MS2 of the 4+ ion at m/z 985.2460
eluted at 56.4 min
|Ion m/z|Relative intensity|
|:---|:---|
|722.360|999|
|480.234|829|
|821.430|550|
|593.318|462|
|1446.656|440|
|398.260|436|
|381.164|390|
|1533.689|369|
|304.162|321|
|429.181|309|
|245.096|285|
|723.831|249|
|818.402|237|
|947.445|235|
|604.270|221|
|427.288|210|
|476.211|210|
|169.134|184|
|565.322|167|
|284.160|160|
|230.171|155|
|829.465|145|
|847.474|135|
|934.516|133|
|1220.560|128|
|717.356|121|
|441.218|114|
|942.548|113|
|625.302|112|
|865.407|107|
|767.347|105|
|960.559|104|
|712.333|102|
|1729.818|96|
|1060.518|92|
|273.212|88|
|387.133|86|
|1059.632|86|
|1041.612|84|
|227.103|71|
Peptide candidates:
1. [TMT6plex]-C[Trioxidation]VLEVISDSLSK[TMT6plex]PSPM[Oxidation]PVSPEC[Carbamidomethyl]LETLQGDER | 0.60
2. [TMT6plex]-C[Trioxidation]VLEVISDSLSK[TMT6plex]PSP[Oxidation]MPVSPEC[Carbamidomethyl]LETLQGDER | 0.15
3. [TMT6plex]-C[Trioxidation]VLEVISDSLSK[TMT6plex]P[Oxidation]SPMPVSPEC[Carbamidomethyl]LETLQGDER | 0.15
Taxon: Rattus norvegicus | Precursor neutral mass: 3936.955 Da
Peak labels (first sequence): 227.103 (internal PE); 230.171 (cleaved tag); 245.096 (internal PM[Oxidation]); 284.160 (internal PVS); 304.162 (y2); 381.164 (b1); 387.133 (internal PEC[Carbamidomethyl]); 429.181 (internal PSPM[Oxidation]); 441.218 (internal PM[Oxidation]PV); 476.211 (y4); 480.234 (b2); 565.322 (a3); 593.318 (b3); 604.270 (y5); 625.302 (internal PSPM[Oxidation]PV); 717.356 (y6); 722.360 (b4); 723.831 (y12^2); 767.347 (y13^2); 818.402 (y7); 821.430 (b5); 865.407 (y15^2); 934.516 (b6); 947.445 (y8); 1220.560 (y10); 1446.656 (y12); 1533.689 (y13); 1729.818 (y15)

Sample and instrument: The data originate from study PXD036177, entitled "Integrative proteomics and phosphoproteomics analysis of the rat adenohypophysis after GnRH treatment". Taxon: Rattus norvegicus. Conditions of this sample: material: adenohypophysis; multiplexed conditions: negative control and GnRH (gonadorelin) treated. The proteins were cleaved with trypsin. Note that the data were acquired on Q Exactive HF with HCD fragmentation.